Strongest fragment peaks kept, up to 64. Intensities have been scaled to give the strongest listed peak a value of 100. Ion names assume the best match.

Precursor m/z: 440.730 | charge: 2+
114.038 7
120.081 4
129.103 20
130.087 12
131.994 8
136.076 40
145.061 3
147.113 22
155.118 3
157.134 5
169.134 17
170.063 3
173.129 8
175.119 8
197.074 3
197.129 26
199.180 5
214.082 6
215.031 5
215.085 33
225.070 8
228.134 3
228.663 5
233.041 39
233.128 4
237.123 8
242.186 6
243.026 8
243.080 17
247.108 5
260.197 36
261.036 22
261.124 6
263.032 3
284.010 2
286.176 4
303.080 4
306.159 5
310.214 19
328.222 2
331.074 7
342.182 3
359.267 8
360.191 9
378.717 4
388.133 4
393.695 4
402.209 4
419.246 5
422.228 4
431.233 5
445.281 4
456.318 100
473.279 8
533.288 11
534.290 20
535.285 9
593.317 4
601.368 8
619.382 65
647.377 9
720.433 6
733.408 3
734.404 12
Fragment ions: y1-H2O+ 129.10, y1-NH3+ 130.09, imm. Y 136.08, y1+ 147.11, y4++ 228.66, y2-H2O+ 242.19, y2+ 260.20, internal PVL 310.21, y3+ 359.27, internal YPV 360.19, y4+ 456.32, internal YPVL 473.28, y5+ 619.38, y6+ 720.43
Possible peptides:
#1 C[Carbamidomethyl]TYPVLK	probable, 90%
Mods: carbamidomethylation on C1 | Chemical formula: C40H65N9O11S | Monoisotopic mass: 879.4524 Da | Share of listed intensity explained: 47% | Cleavages seen: 6 of 6 | Protein: Kv channel-interacting protein 4 (KCNIP4, Q6PIL6) | Observed mass: 879.445 Da

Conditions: Taxon: Homo sapiens. enzyme=trypsin. Fragmented using HCD.